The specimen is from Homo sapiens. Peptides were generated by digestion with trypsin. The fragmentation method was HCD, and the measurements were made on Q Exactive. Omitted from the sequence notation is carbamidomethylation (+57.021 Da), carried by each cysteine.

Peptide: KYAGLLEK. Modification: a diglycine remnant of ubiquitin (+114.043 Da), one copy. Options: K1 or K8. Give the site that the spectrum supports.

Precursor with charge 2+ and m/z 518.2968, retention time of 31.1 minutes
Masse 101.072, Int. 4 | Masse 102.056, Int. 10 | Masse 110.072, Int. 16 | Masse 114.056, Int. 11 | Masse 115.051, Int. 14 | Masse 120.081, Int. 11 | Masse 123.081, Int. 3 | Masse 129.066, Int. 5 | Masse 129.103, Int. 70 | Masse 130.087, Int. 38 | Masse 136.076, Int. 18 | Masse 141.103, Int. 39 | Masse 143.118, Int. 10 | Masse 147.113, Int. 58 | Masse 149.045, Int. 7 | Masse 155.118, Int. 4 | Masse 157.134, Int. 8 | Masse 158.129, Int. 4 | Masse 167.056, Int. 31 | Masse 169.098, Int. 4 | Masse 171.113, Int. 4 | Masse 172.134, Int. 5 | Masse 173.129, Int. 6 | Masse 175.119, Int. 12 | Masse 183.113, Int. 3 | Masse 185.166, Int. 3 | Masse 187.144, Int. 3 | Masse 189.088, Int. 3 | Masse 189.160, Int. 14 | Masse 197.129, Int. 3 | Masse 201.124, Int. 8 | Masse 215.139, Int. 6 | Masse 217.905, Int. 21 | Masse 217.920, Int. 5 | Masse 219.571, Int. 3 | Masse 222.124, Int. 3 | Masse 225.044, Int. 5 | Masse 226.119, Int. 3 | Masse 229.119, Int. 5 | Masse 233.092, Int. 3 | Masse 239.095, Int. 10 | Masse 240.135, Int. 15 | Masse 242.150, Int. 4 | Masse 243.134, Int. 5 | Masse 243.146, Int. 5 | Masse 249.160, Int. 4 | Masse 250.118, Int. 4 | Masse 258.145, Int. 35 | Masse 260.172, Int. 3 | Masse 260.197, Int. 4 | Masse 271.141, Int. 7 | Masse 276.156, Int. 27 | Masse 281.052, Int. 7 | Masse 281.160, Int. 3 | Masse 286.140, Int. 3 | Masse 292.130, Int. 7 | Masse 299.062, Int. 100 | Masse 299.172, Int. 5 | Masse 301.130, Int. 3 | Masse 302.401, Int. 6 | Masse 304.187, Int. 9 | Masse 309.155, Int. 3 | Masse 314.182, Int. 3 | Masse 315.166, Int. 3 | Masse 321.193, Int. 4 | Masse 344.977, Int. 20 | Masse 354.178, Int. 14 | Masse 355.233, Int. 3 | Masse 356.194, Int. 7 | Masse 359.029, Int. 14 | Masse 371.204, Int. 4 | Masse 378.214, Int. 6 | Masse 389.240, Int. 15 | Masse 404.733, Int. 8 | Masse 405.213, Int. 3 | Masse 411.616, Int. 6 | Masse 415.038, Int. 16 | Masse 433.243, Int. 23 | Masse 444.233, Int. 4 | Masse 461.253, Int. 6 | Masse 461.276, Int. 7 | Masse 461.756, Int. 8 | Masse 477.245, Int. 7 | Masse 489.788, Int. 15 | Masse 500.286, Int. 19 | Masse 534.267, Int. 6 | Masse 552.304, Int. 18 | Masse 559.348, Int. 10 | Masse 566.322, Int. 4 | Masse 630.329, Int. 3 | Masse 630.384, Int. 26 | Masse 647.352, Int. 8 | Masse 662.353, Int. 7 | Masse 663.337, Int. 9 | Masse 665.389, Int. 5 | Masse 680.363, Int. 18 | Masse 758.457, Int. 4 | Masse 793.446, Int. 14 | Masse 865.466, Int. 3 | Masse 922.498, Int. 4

There is a fit between y1 at 147.113, y2 at 276.156 and y6 at 630.384 and K1, and none between y1 at 147.113, y2 at 276.156 and y6 at 630.384 and K8. The site is K1, and the peptide is written K[+114.0429]YAGLLEK.

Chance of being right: 99%
Peak identities: 102.056 is imm. E, 129.103 is y1-H2O, 130.087 is y1-NH3, 136.076 is imm. Y, 147.113 is y1, 242.150 is int(AGL), 258.145 is y2-H2O, 276.156 is y2, 292.130 is int(YAG), 355.233 is int(AGLL), 378.214 is a2, 389.240 is y3, 405.213 is int(YAGL), 477.245 is b3, 534.267 is b4, 559.348 is y5, 630.329 is b5-NH3, 630.384 is y6, 647.352 is b5, 793.446 is y7